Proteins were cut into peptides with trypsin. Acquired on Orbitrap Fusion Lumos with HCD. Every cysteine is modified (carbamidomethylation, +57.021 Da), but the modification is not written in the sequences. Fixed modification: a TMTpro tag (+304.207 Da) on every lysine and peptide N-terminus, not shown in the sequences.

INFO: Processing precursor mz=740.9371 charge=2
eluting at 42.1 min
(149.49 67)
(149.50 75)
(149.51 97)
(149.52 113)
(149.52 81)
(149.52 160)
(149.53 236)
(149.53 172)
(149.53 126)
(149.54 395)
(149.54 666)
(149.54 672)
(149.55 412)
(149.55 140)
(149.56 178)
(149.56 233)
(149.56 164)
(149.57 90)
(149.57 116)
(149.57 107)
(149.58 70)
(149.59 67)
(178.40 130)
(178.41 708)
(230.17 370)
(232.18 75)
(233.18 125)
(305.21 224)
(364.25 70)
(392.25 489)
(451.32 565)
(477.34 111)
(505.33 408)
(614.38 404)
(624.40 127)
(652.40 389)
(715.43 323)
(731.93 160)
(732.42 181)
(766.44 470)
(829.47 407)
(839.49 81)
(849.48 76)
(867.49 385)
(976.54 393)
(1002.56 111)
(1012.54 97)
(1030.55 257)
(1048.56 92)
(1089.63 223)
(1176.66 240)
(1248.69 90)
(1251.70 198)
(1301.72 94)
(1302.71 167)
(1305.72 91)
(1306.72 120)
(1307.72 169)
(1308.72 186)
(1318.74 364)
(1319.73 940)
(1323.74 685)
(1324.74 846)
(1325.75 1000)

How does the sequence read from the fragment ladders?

Converting the precursor at m/z 740.9371 (2+) to neutral mass gives 1479.860 Da.

Here is the y series, read from the C-terminus and starting from water plus a proton (19.018):
y1 451.32: +432.30 = K(+304.21)
y2 614.38: +163.06 = Y
y3 715.43: +101.05 = T
y4 829.47: +114.04 = N
y5 976.54: +147.07 = F
y6 1089.63: +113.09 = L/I
How far from the last y ion to MH+? 391.24 = S with the terminal +304.21

b series, reading in from the N-terminus, initial value a proton (1.007):
b1 392.25: +391.24 = S with the terminal +304.21
b2 505.33: +113.08 = L/I
b3 652.40: +147.07 = F
b4 766.44: +114.04 = N
b5 867.49: +101.05 = T
b6 1030.55: +163.06 = Y
What remains between the final b ion and the whole peptide (MH+, less water)? 432.31 = K(+304.21)

We match the spectrum to SLFNTYK, calculated mass 1479.858 Da. The steps do not tell L from I, so the letters chosen there are not shown by the ladders.

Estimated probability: 99%
Identified fragments: 305.21 [intact tag], 364.25 [a_1], 392.25 [b_1], 451.32 [y_1], 477.34 [a_2], 505.33 [b_2], 614.38 [y_2], 624.40 [a_3], 652.40 [b_3], 715.43 [y_3], 731.93 [precursor-H2O^2+], 732.42 [precursor-NH3^2+], 766.44 [b_4], 829.47 [y_4], 839.49 [a_5], 849.48 [b_5-H2O], 867.49 [b_5], 976.54 [y_5], 1002.56 [a_6], 1012.54 [b_6-H2O], 1030.55 [b_6], 1089.63 [y_6]